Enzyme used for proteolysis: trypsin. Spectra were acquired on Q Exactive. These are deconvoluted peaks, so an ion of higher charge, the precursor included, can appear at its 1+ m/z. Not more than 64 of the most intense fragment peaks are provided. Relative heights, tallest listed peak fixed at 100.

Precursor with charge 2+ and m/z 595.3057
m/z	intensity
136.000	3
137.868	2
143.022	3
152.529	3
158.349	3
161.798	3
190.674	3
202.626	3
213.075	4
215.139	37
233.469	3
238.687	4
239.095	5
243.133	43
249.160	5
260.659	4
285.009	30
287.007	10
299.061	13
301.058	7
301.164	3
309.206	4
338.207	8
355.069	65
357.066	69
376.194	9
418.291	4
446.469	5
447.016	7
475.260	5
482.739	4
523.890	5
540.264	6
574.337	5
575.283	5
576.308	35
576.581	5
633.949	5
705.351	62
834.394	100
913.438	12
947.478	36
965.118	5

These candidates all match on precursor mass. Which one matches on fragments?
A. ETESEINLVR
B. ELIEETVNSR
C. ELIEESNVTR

Answer: B
b and y ions matched in the spectrum: 0 for A, 7 for B and 5 for C.

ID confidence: 0.99
What each peak is: 834.39 = y7, 705.35 = y6, 243.13 = b2, 215.14 = a2, 947.48 = y8, 576.31 = y5, 376.19 = y3, 338.21 = b3-H2O, 475.26 = y4